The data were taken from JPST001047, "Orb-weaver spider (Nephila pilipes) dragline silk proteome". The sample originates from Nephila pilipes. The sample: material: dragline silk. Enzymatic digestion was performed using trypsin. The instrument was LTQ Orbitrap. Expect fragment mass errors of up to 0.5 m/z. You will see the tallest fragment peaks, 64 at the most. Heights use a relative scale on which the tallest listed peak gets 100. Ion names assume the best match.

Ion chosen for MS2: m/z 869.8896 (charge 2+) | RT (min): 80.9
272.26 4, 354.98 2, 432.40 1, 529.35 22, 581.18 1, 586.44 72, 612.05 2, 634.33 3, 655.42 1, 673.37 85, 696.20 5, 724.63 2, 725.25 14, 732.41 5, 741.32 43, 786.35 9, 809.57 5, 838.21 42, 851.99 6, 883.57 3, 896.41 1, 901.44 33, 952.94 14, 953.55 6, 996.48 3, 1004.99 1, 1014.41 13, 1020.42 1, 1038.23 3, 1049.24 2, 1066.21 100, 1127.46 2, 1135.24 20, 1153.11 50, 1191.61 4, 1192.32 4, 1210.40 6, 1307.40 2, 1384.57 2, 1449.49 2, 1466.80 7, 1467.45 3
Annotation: {"272.26": "y2+ +PR", "529.35": "y4+ +PC(+57.02)", "586.44": "y5+ +G", "673.37": "y6+ +S", "786.35": "y7+ +I", "901.44": "y8+ +D", "1014.41": "y9+ +L", "741.32": "y13++", "725.25": "b6+", "838.21": "b7+ +L", "953.55": "b8+ +D", "1066.21": "b9+ +I", "1210.40": "b11+ +SG", "1467.45": "b13+ +PC(+57.02)", "883.57": "y8-H2O+", "996.48": "y9-H2O+", "732.41": "y13-H2O++", "1049.24": "b9-NH3+", "1135.24": "b10-H2O+", "1192.32": "b11-H2O+", "1449.49": "b13-H2O+"}
Assignment: C(+57.02)N(-17.03)PPC(+57.02)ILDISGPC(+57.02)PR
Probability correct: 90%
Calculated monoisotopic mass: 1737.7637 Da; Bond coverage: 8 of 14; Source protein: Spider silk-constituting element SpiCE-NMa2A1 (SpiCE-NMa2A1, A0A8X6UPN3)